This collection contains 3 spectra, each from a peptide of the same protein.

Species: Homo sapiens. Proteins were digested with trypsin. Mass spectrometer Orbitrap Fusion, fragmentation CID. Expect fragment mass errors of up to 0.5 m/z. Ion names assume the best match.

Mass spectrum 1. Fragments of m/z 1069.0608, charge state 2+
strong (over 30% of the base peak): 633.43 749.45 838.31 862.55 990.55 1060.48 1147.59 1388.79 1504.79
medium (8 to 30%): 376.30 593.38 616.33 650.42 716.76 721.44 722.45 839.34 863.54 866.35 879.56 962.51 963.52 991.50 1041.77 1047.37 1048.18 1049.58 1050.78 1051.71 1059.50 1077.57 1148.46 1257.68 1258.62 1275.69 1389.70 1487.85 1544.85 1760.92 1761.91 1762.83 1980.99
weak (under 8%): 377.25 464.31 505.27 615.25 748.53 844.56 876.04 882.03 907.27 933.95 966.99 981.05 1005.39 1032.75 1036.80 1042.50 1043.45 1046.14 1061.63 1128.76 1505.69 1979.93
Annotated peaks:
376.30 → y1 +K(tmt)
505.27 → y2 +E
633.43 → y3 +Q
748.53 → y4 +D
963.52 → y6 +SQ
1147.59 → y8 +SP
1275.69 → y9 +Q
1388.79 → y10 +L
1487.85 → y11 +V
1544.85 → y12 +G
1760.92 → y14 +SE
377.25 → b1 +(tmt)-F
464.31 → b2 +S
593.38 → b3 +E
650.42 → b4 +G
749.45 → b5 +V
862.55 → b6 +L
990.55 → b7 +Q
1077.57 → b8 +S
1504.79 → b12
1761.91 → b14 +QE
616.33 → y3-NH3
1042.50 → y7-H2O
1257.68 → y9-H2O
1258.62 → y9-NH3
844.56 → b6-H2O
721.44 → a5
1049.58 → a8
863.54 → b6 iso1
991.50 → b7 iso1
1148.46 → y8 iso1
1505.69 → b12 iso1
1762.83 → b14 iso1
Proposed peptides:
* (tmt)-FSEGVLQSPSQDQEK(tmt) - 0.99

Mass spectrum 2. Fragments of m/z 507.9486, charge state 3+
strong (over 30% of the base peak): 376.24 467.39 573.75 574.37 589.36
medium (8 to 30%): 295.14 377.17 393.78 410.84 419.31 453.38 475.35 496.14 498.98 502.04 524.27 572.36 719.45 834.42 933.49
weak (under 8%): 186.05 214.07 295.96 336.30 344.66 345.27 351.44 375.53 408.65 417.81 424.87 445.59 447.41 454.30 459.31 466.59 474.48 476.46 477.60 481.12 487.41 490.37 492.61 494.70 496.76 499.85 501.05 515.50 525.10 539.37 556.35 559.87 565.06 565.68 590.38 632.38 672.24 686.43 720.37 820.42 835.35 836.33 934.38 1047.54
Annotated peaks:
376.24 → y1 +K(tmt)
475.35 → y2 +V
295.14 → y3^2+ +N
496.14 → y7^2+
345.27 → b1 +(tmt)-D
632.38 → b3 +WT
719.45 → b4 +S
834.42 → b5 +D
417.81 → b5^2+
933.49 → b6 +V
467.39 → b6^2+
1047.54 → b7 +N
524.27 → b7^2+
573.75 → b8^2+ +V
572.36 → y3-NH3
589.36 → y3 or y8^2+
502.04 → prec-H2O^3+
377.17 → y1 iso1
476.46 → y2 iso1
720.37 → b4 iso1
835.35 → b5 iso1
934.38 → b6 iso1
Proposed peptides:
* (tmt)-DWTSDVNVK(tmt) - 0.99

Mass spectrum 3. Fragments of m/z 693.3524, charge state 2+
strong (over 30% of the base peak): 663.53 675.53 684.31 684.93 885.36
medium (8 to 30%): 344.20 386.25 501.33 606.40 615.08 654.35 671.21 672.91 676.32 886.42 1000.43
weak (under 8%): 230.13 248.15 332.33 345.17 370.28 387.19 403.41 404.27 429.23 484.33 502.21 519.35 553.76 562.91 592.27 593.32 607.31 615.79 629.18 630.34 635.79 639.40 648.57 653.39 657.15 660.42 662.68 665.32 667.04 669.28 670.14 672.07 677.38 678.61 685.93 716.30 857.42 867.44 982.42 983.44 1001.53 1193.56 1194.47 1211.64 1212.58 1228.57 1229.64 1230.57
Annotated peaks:
885.36 → y8
1000.43 → y9 +D
386.25 → b1 +(tmt)-R
501.33 → b2 +D
716.30 → b4 +SQ
1211.64 → b9
606.40 → b9^2+
867.44 → y8-H2O
982.42 → y9-H2O
983.44 → y9-NH3
484.33 → b2-NH3
857.42 → b6-NH3
1193.56 → b9-H2O
684.31 → prec-H2O^2+
387.19 → b1 iso1
502.21 → b2 iso1
886.42 → y8 iso1
1001.53 → y9 iso1
1212.58 → b9 iso1
Proposed peptides:
* (tmt)-RDSQGTYSSR - 0.99

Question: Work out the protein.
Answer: 182 kDa tankyrase-1-binding protein (TNKS1BP1, Q9C0C2).